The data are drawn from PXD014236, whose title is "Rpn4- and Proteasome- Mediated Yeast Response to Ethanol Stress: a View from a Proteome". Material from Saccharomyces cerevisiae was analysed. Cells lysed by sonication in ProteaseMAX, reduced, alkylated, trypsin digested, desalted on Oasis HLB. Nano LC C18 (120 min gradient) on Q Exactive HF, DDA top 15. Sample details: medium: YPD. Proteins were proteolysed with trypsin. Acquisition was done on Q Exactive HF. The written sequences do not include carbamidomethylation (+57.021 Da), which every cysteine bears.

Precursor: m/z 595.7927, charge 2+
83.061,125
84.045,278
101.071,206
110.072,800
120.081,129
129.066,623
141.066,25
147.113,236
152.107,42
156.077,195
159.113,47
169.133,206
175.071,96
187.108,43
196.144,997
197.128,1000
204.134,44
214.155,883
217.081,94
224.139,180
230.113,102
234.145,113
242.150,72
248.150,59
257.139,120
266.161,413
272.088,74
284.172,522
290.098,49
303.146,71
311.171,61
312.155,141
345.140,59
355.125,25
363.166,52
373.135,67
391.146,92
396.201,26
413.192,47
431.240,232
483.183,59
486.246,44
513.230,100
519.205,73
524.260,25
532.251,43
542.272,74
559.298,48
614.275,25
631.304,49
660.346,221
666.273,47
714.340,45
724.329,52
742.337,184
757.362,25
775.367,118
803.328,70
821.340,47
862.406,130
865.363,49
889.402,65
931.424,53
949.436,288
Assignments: 147.113 (y_1 +K), 284.172 (y_2 +H), 431.240 (y_3 +F), 559.298 (y_4 +Q), 660.346 (y_5 +T), 775.367 (y_6 +D), 862.406 (y_7 +S), 949.436 (y_8 +S), 242.150 (b_2 +QI), 266.161 (y_2-H2O), 542.272 (y_4-NH3), 757.362 (y_6-H2O), 931.424 (y_8-H2O), 224.139 (b_2-H2O), 311.171 (b_3-H2O), 312.155 (b_3-NH3), 513.230 (b_5-H2O), 614.275 (b_6-H2O), 742.337 (b_7-H2O), 889.402 (b_8-H2O), 101.071 (a_1), 214.155 (a_2), 175.071 (internal SS), 217.081 (internal DT), 230.113 (internal TQ), 272.088 (internal SSD-H2O), 290.098 (internal SSD), 345.140 (internal DTQ), 391.146 (internal SSDT), 413.192 (internal QFH), 84.045 (Imm-Q-NH3), 110.072 (Imm-H), 120.081 (Imm-F)
Matches: {"QISSDTQFHK": 0.99}
PTMs: none
Molecular formula: C51H79N15O18
Calculated monoisotopic mass: 1189.5728 Da
Precursor error: -1.6 ppm
Matched intensity: 58%
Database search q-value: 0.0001